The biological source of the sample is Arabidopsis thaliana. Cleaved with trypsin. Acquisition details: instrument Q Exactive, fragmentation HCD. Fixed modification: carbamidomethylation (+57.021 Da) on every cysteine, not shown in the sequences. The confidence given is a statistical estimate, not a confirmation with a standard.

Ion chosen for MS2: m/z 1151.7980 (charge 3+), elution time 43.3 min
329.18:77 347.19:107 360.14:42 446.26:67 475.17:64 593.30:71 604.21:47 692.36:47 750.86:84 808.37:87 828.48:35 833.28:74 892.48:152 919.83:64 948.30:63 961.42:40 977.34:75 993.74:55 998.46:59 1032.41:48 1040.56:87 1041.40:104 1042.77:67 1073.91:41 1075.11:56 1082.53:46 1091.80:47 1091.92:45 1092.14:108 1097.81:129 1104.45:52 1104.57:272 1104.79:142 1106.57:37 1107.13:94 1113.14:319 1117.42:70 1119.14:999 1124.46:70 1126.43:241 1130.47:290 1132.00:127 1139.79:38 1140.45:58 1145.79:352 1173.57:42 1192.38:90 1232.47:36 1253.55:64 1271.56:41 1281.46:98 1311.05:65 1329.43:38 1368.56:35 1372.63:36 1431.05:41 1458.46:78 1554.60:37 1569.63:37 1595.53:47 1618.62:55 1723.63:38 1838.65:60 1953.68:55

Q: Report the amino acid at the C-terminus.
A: Lysine, i.e. K.

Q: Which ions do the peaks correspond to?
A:
- y3-18, 329.18
- y3, 347.19
- b3, 360.14
- y4, 446.26
- b4, 475.17
- y5, 593.30
- b5, 604.21
- y6, 692.36
- y13^2, 750.86
- y14^2, 808.37
- y8-64, 828.48
- b7, 833.28
- y8, 892.48
- b15^2, 919.83
- b8, 948.30
- b16^2, 977.34
- y17^2, 998.46
- y10-64, 1040.56
- b17^2, 1041.40
- y27^3, 1075.11
- y19-98^2, 1082.53
- b18^2, 1091.92
- precursor-98^3, 1119.14
- b19-98^2, 1126.43
- precursor-64^3, 1130.47
- precursor-18^3, 1145.79
- y11-98, 1173.57
- b10, 1192.38
- b21-98^2, 1232.47
- y21^2, 1253.55
- y11, 1271.56
- b21^2, 1281.46
- y22^2, 1311.05
- b11, 1329.43
- y23^2, 1368.56
- b24^2, 1431.05
- b12, 1458.46
- b27-98^2, 1569.63
- b13, 1595.53
- b27^2, 1618.62
- b14, 1723.63
- b15, 1838.65
- b16, 1953.68

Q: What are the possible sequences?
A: TEEDENDDEDHEHKDDKTS[+79.9663]PDSIVM[+15.9949]VEAK
P(correct): 99%